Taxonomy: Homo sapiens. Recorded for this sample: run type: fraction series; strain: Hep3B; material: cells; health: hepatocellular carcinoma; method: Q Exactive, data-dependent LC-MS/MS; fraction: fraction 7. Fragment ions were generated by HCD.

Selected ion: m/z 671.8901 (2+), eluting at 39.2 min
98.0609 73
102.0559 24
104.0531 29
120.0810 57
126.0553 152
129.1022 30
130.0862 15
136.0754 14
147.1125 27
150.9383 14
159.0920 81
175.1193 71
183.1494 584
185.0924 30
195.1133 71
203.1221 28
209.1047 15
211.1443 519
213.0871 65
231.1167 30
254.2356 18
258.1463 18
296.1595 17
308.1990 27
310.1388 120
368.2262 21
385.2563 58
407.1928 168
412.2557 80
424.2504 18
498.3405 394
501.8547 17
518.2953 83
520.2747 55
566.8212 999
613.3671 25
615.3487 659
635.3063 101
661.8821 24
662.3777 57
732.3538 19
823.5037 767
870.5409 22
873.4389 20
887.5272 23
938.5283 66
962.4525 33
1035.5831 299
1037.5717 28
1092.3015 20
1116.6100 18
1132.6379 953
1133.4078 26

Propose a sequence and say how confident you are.
LPPPDPLDLPLR
Confidence: 99%
Could also be: none in contention

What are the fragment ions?
y1 175.1193, a2 183.1494, int PD-CO 185.0924, int PP 195.1133, b2 211.1443, int PD 213.0871, b3 308.1990, int PPD 310.1388, y3-NH3 368.2262, y3 385.2563, int PPPD 407.1928, y7²⁺ 412.2557, y4 498.3405, y9²⁺ 518.2953, b5 520.2747, y10²⁺ 566.8212, y5 613.3671, y11²⁺ 615.3487, int PPDPLD 635.3063, y7 823.5037, y8 938.5283, y9 1035.5831, b10-H2O 1037.5717, y10 1132.6379

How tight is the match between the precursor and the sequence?
Calculated m/z: 671.8901; error: 0.0 ppm.

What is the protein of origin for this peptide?
Superkiller complex protein 2 (SKIC2, Q15477), residues 9 to 20.

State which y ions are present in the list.
y1, y3, y4, y5, y7, y8, y9, y10 and y11.

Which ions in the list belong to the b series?
b2, b3 and b5.